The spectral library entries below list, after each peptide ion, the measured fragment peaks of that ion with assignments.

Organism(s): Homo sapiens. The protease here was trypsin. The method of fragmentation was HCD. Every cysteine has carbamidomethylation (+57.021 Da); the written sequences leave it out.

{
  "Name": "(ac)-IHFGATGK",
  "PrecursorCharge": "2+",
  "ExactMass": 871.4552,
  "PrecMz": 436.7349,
  "ions": [[130.086, 39, "y1-NH3"], [136.076, 12], [138.066, 4], [141.102, 3], [147.113, 43, "y1"], [152.082, 13], [158.092, 4], [166.061, 40], [173.092, 4, "AT internal"], [175.119, 24], [185.165, 5], [186.124, 18, "y2-H2O"], [187.108, 7, "y2-NH3"], [204.134, 67, "y2"], [205.097, 21, "FG internal"], [212.103, 6, "GAT-H2O internal"], [219.160, 100], [230.114, 9, "GAT internal"], [231.160, 7], [234.124, 45], [235.144, 5], [247.155, 78], [249.171, 3], [257.140, 20, "HF-CO internal"], [265.166, 28, "a2"], [269.124, 5], [275.150, 37, "b2-H2O"], [276.134, 19, "FGA internal"], [281.140, 4], [285.135, 26, "HF internal"], [287.135, 5, "GATG internal"], [287.171, 6, "y3-H2O"], [293.161, 30, "b2"], [305.182, 59, "y3"], [321.156, 8], [324.146, 5], [342.156, 7, "HFG internal"], [349.187, 4], [355.070, 4], [358.209, 6, "y4-H2O"], [359.187, 39, "y7^2+"], [376.219, 15, "y4"], [377.182, 7, "FGAT internal"], [380.193, 8], [385.198, 4], [413.193, 14, "HFGA internal"], [415.230, 7, "y5-H2O"], [416.193, 4], [422.217, 5, "b3-H2O"], [433.241, 56, "y5"], [434.203, 6], [465.952, 3], [479.240, 8, "b4-H2O"], [496.231, 6], [497.253, 5, "b4"], [522.282, 3], [550.276, 5, "b5-H2O"], [553.252, 3], [562.298, 11, "y6-H2O"], [571.263, 5], [580.309, 96, "y6"], [589.272, 6], [699.357, 6, "y7-H2O"], [717.368, 29, "y7"]]
}
Probability: 99%

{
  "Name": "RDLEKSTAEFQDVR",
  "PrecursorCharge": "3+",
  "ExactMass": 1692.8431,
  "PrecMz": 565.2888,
  "ions": [[102.055, 2, "immonium E"], [112.087, 2, "immonium R-NH3"], [116.070, 2], [120.081, 14, "immonium F"], [129.102, 34], [142.097, 2], [143.081, 2], [145.097, 8, "TA-CO internal"], [157.108, 2, "y1-H2O"], [158.092, 3, "y1-NH3"], [171.076, 6, "ST-H2O internal"], [171.112, 2], [173.092, 6, "TA internal"], [173.128, 7], [175.119, 19, "y1"], [189.087, 4, "ST internal"], [195.112, 3, "y3^2+"], [201.086, 2, "AE internal"], [201.123, 5], [242.113, 2], [257.159, 2, "y2-NH3"], [272.135, 10, "b2"], [274.187, 100, "y2"], [276.135, 2, "FQ internal"], [341.185, 5], [347.188, 6], [356.192, 12, "b6-H2O^2+"], [365.198, 12, "b6^2+"], [385.220, 9, "b3"], [389.211, 7, "y3"], [398.204, 2], [401.725, 6], [415.720, 6, "b7^2+"], [433.231, 2], [437.240, 2], [448.727, 2], [486.265, 7, "a4"], [497.235, 3, "b4-NH3"], [499.278, 2], [500.243, 3, "y4-NH3"], [514.262, 36, "b4"], [517.274, 12, "y4"], [531.288, 18], [575.300, 2], [575.800, 2], [589.296, 2, "b10^2+"], [600.333, 5], [625.331, 2, "b5-NH3"], [642.354, 22, "b5"], [664.340, 34, "y5"], [693.332, 2], [699.399, 2], [701.386, 2], [710.836, 7, "b12^2+"], [775.368, 3, "y6-H2O"], [793.383, 28, "y6"], [864.420, 21, "y7"], [901.454, 5], [929.485, 7], [965.457, 10], [1002.486, 2], [1016.476, 2], [1052.503, 9, "y9"], [1053.490, 3]]
}
Probability: 99%

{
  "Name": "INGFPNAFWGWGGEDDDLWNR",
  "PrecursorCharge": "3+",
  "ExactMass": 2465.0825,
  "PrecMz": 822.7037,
  "ions": [[116.888, 6], [120.081, 12, "immonium F"], [125.724, 6], [130.065, 18], [132.081, 10], [136.077, 8], [155.082, 7], [159.092, 100, "immonium W"], [169.657, 6], [175.119, 19, "y1"], [176.934, 7], [182.105, 6], [187.144, 10], [197.828, 7], [209.112, 7], [212.104, 10, "PN internal"], [215.140, 20], [216.113, 12, "WG-CO internal"], [217.137, 13], [228.134, 10, "b2"], [238.857, 9], [243.706, 8], [244.110, 10, "WG internal"], [283.140, 13, "PNA internal"], [285.157, 11, "b3"], [289.162, 22, "y2"], [300.170, 9, "LW internal"], [318.699, 9], [381.353, 9], [431.238, 18], [475.245, 22, "y3"], [607.261, 11], [703.347, 42, "y5"], [818.391, 20, "y6"], [861.423, 13, "b8"], [904.526, 16], [925.579, 82], [933.405, 36, "y7"], [934.396, 17], [1077.520, 37], [1078.508, 17], [1119.479, 38, "y9"], [1176.494, 92, "y10"], [1682.064, 14]]
}
Probability: 99%

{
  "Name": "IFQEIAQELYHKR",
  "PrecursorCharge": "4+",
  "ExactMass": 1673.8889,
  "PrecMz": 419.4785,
  "ions": [[110.071, 12, "immonium H"], [120.081, 61, "immonium F"], [129.102, 8], [136.076, 27, "immonium Y"], [147.112, 3], [149.023, 100], [167.033, 9], [173.128, 4], [175.119, 25, "y1"], [183.076, 8], [185.165, 4], [197.128, 3], [200.103, 19, "AQ internal"], [207.113, 17], [215.139, 5], [220.640, 3, "y3^2+"], [230.113, 8, "QE-CO internal"], [231.112, 4], [233.165, 17, "a2"], [240.097, 4, "QE-H2O internal"], [241.080, 4], [258.108, 25, "QE internal"], [261.159, 13, "b2"], [276.135, 13, "FQ internal"], [293.174, 8], [302.175, 17, "y4^2+"], [303.213, 17, "y2"], [319.507, 3], [329.144, 13, "AQE internal"], [354.164, 4], [358.713, 11, "y5^2+"], [371.192, 8, "QEI internal"], [385.185, 8], [389.218, 26, "b3"], [405.177, 11, "FQE internal"], [405.726, 7], [414.229, 18, "y6-H2O^2+"], [423.237, 12, "y6^2+"], [440.273, 25, "y3"], [444.295, 3], [454.277, 3], [469.255, 4], [478.258, 28, "y7-H2O^2+"], [478.752, 80, "y7-NH3^2+"], [487.265, 15, "y7^2+"], [488.285, 4], [489.290, 8], [490.269, 12, "a4"], [505.263, 23], [518.261, 43, "b4"], [522.781, 67, "y8^2+"], [579.324, 3, "y9^2+"], [588.359, 6], [603.338, 34, "y4"], [605.779, 3], [631.345, 4, "b5"], [637.293, 3], [637.783, 3], [689.398, 6], [699.375, 4], [700.380, 4], [716.418, 21, "y5"], [845.461, 30, "y6"], [973.519, 3, "y7"]]
}
Probability: 99%